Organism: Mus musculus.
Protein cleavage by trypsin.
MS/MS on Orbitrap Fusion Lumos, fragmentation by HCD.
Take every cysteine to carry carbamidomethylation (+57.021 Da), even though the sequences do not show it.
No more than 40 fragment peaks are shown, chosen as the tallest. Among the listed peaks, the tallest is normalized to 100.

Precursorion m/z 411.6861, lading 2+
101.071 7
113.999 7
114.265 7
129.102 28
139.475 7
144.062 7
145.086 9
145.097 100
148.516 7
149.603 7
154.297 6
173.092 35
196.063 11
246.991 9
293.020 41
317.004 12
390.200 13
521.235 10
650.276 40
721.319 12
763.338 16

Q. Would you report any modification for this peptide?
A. No reportable modification.

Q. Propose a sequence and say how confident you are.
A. TAEMNEK
Est. probability: 99%

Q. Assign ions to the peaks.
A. 129.102: y1-H2O, 145.097: a2, 173.092: b2, 390.200: y3, 521.235: y4, 650.276: y5, 721.319: y6